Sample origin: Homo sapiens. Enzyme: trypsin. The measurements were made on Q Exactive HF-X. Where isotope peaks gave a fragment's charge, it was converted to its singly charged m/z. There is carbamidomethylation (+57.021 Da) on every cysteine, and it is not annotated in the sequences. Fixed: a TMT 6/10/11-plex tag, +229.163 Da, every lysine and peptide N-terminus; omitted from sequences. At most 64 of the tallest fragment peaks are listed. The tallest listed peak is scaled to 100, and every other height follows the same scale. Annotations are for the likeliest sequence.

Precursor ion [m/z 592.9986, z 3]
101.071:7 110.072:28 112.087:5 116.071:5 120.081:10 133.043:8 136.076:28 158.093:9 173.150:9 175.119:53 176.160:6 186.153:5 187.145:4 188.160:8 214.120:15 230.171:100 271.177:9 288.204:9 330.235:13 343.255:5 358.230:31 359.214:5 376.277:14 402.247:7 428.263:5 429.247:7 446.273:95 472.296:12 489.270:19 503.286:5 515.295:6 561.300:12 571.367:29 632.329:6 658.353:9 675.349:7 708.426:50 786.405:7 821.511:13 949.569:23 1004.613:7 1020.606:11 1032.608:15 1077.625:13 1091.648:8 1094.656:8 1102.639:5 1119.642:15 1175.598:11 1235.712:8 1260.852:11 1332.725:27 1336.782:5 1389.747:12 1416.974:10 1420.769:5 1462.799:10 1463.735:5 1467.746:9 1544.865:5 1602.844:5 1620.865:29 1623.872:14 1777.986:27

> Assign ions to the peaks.
175.119 = y1, 288.204 = y2, 446.273 = y4, 561.300 = y5, 658.353 = y6, 1102.639 = y8, 358.230 = b1, 489.270 = b2, 675.349 = b3, 1032.608 = b4, 1119.642 = b5, 158.093 = y1-NH3, 271.177 = y2-NH3, 428.263 = y4-H2O, 429.247 = y4-NH3, 330.235 = a1, 1004.613 = a4, 1091.648 = a5, 101.071 = imm. Q, 112.087 = imm. R-NH3, 230.171 = tag ion

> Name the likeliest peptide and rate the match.
- QMWKSPN(deam)GTIR	0.99

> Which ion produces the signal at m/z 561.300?
Peak at m/z 561.300, assigned y5: the last 5 residues (NGTIR), charge 1+.

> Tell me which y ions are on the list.
y1, y2, y4, y5, y6 and y8.